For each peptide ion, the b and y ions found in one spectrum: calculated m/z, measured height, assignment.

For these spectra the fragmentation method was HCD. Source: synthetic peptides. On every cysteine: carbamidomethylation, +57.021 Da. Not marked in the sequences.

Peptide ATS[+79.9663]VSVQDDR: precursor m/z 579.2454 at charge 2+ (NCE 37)
173.092  120 <b2>, 175.119  240 <y1>, 290.146  480 <y2>, 340.090  40 <b3>
405.173  130 <y3>, 533.231  420 <y4>, 632.300  260 <y5>, 719.332  999 <y6>
818.400  150 <y7>, 985.399  20 <y8>

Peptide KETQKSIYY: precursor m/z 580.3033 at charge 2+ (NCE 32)
182.081  529 <y1>, 258.145  120 <b2>, 345.145  999 <y2>, 359.193  50 <b3>
408.235  90 <b7²⁺>, 487.251  170 <b4>, 489.766  190 <b8²⁺>, 615.346  430 <b5>
673.356  250 <y5>, 702.378  200 <b6>, 801.414  60 <y6>, 815.462  649 <b7>
902.462  290 <y7>, 978.525  260 <b8>, 1031.504  250 <y8>

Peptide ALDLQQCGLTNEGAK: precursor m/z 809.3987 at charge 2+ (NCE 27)
147.113  80 <y1>, 185.128  170 <b2>, 218.150  50 <y2>, 275.171  220 <y3>
300.155  999 <b3>, 404.214  110 <y4>, 413.239  260 <b4>, 475.224  30 <y9²⁺>
518.257  220 <y5>, 539.253  80 <y10²⁺>, 541.298  210 <b5>, 603.283  140 <y11²⁺>
619.305  410 <y6>, 659.825  130 <y12²⁺>, 669.357  150 <b6>, 717.338  50 <y13²⁺>
732.389  100 <y7>, 773.880  30 <y14²⁺>, 789.410  549 <y8>, 829.387  70 <b7>
886.409  30 <b8>, 949.441  789 <y9>, 999.493  50 <b9>, 1077.499  689 <y10>
1100.541  20 <b10>, 1205.558  390 <y11>, 1318.642  80 <y12>, 1343.626  30 <b12>
1433.669  110 <y13>

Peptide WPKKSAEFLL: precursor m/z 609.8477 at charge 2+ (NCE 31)
132.102  482 <y1>, 245.186  858 <y2>, 284.139  223 <b2>, 412.234  106 <b3>
487.758  599 <b8²⁺>, 516.808  388 <y9²⁺>, 544.300  999 <b9²⁺>, 698.398  129 <b6>
807.461  188 <y7>, 827.441  447 <b7>, 935.556  176 <y8>, 974.509  999 <b8>
1032.609  611 <y9>, 1087.594  317 <b9>

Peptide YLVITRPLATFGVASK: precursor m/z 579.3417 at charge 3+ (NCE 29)
147.113  30 <y1>, 234.145  60 <y2>, 277.155  310 <b2>, 305.182  50 <y3>
376.223  40 <b3>, 461.272  20 <y5>, 573.835  20 <y11²⁺>, 608.340  10 <y6>
624.359  140 <y12²⁺>, 680.901  400 <y13²⁺>, 709.388  10 <y7>, 730.435  999 <y14²⁺>
786.977  120 <y15²⁺>, 990.562  20 <y10>

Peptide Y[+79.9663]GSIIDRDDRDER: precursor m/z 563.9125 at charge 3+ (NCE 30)
175.119  160 <y1>, 288.148  180 <y4²⁺>, 301.058  30 <b2>, 304.162  519 <y2>
345.662  999 <y5²⁺>, 388.090  100 <b3>, 481.226  150 <y7²⁺>, 538.739  100 <y8²⁺>
595.281  70 <y9²⁺>, 636.274  30 <b10²⁺>, 693.788  539 <b11²⁺>, 723.850  20 <y12²⁺>
758.309  30 <b12²⁺>, 1000.414  440 <b8>